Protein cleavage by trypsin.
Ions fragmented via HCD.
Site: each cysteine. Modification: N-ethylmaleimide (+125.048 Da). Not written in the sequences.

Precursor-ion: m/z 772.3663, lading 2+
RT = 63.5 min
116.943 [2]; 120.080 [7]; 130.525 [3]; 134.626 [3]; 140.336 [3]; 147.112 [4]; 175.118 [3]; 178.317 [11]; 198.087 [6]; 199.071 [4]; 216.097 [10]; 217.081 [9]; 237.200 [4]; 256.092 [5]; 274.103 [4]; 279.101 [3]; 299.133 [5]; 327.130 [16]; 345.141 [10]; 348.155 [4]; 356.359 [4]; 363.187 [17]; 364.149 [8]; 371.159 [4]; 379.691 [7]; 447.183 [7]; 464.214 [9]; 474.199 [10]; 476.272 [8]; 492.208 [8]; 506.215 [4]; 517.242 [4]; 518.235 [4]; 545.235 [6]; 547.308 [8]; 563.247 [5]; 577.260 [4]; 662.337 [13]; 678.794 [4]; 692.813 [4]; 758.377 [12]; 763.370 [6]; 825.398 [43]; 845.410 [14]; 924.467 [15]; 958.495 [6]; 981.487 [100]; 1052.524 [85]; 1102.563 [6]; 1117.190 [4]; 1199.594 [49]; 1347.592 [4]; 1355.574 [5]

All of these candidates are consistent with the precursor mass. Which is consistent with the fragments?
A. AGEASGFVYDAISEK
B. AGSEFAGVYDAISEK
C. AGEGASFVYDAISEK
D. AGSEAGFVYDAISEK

B, namely AGSEFAGVYDAISEK.

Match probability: 0.99
Peak labels: 120.08 (F immonium), 147.11 (y1+), 198.09 (b3-H2O+), 199.07 (int(SE-H2O)), 216.10 (b3+), 217.08 (int(SE)), 256.09 (int(GSE-H2O)), 274.10 (int(GSE)), 327.13 (b4-H2O+), 345.14 (b4+), 348.16 (int(EFA)), 363.19 (y3+), 364.15 (int(SEF)), 464.21 (a5+), 474.20 (b5-H2O+), 476.27 (y4+), 492.21 (b5+), 545.24 (b6-H2O+), 547.31 (y5+), 563.25 (b6+), 662.34 (y6+), 825.40 (y7+), 924.47 (y8+), 981.49 (y9+), 1052.52 (y10+), 1199.59 (y11+)